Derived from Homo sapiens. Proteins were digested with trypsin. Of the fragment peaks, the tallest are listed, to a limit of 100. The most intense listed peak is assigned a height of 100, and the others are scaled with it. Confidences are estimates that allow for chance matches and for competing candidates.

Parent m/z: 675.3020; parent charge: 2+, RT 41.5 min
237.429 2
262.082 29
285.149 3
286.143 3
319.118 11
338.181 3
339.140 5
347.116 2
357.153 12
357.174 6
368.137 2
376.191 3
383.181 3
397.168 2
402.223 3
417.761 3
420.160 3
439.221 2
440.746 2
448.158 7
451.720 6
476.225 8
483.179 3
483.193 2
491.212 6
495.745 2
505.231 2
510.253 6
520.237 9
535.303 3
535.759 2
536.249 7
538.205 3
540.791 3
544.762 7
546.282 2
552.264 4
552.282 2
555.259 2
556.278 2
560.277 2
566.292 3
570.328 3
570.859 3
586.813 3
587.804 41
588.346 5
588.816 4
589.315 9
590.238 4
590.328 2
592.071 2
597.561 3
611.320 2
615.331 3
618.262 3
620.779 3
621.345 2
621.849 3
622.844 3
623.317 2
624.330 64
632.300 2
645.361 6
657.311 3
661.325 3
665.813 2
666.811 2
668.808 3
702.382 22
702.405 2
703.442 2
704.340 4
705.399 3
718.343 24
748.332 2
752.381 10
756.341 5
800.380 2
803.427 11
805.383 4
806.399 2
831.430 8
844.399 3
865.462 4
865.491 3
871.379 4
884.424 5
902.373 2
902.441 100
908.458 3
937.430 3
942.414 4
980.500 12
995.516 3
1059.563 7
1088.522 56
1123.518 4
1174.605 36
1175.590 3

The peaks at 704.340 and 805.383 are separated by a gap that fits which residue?
The interval measures 101.043 and matches threonine (T), residue mass 101.048.

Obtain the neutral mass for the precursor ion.
The calculation (m/z − 1.00728) × 2 returns 1348.589 Da.

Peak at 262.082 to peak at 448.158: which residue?
It works out to 186.076, which fits tryptophan (W) (residue mass 186.079).

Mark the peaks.
y4: 476.225
y5 +L: 589.315
y6 +D: 704.340
y7 +T: 805.383
y8 +P: 902.441
y8(2+): 451.720
y9 +W: 1088.522
y9(2+): 544.762
b2 +TC[Carbamidomethyl]: 262.082
b3 +W: 448.158
y8-18: 884.424
y9-18(2+): 535.759
y9-17(2+): 536.249
a3: 420.160

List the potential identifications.
- TC[Carbamidomethyl]WPTDLEEAK (99%)

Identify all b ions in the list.
b2 and b3.

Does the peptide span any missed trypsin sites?
No site was missed.

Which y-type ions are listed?
y4, y5, y6, y7, y8 and y9.

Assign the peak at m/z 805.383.
m/z 805.383 corresponds to y7, i.e. the last 7 residues (TDLEEAK), charge 1+.